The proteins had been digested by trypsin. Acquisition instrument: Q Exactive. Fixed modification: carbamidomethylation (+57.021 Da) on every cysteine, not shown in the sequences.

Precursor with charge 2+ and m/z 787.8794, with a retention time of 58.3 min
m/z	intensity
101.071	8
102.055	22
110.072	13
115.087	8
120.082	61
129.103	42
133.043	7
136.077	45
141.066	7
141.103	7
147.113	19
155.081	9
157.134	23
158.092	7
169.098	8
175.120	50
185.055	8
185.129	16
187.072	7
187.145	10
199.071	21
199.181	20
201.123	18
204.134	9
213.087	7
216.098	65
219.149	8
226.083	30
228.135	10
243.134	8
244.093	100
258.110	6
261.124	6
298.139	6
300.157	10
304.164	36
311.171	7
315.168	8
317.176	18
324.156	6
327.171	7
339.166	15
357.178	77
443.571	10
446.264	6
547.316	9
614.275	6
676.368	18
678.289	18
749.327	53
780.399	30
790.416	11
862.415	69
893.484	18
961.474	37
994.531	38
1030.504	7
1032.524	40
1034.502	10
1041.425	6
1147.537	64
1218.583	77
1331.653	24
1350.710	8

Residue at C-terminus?
Arginine, symbol R.

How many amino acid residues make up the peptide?
Number of residues: 14.

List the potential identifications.
* NELADAVIAMNEER 0.99

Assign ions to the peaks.
Imm-E	102.055
internal-LA-CO	157.134
y1-NH3	158.092
y1	175.120
internal-LA	185.129
internal-AD	187.072
a2	216.098
b2-H2O	226.083
internal-EL	243.134
b2	244.093
internal-ADA	258.110
internal-LAD	300.157
y2	304.164
b3-H2O	339.166
b3	357.178
b6	614.275
y5	678.289
y6	749.327
y7	862.415
y8	961.474
y9	1032.524
y10	1147.537
y11	1218.583
y12	1331.653

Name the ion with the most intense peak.
For m/z 244.093, the assignment is b2: the first 2 residues (NE), charge 1+.

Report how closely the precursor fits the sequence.
A theoretical m/z of 787.8776 puts the error at +2.3 ppm.

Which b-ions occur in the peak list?
b2, b3 and b6.

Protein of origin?
Single-stranded-DNA-specific exonuclease RecJ (HMPREF9195_00541, A0AA87TFT4, Treponema medium), residues 432 to 445.